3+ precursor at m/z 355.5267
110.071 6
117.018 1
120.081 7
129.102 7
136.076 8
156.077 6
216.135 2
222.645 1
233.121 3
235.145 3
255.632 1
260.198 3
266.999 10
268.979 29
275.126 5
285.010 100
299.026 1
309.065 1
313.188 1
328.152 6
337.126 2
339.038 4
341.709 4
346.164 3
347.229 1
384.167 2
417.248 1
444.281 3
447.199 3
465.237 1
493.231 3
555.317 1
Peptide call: HHAFQPSKL
Posterior probability: 99%
Formula: C49H73N15O12 | Precursor error: +1.8 ppm | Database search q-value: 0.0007 | Source protein: Ubiquitin carboxyl-terminal hydrolase 19 (USP19, O94966) | Residues: 562-570 | Precursor neutral mass: 1063.558 Da | Stretches of unproven order: K8-L9
Peak annotations:
110.071,Imm-H
120.081,Imm-F
222.645,y4(2+)
260.198,y2
275.126,b2
328.152,b3-18
346.164,b3
347.229,y3
444.281,y4
465.237,a4
493.231,b4
555.317,y5-17

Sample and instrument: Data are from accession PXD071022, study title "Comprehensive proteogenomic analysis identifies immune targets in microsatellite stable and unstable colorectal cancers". The sample is from Homo sapiens. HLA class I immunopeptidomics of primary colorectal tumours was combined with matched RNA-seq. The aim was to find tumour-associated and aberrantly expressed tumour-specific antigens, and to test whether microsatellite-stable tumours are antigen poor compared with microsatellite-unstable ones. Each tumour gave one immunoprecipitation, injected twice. Sample conditions: material: primary tumor tissue (colon); clinical group: colorectal adenocarcinoma; extract: HLA class I peptides (W6/32 immunoprecipitation). The peptides were analyzed without enzymatic digestion. The peptides were measured on Orbitrap Ascend.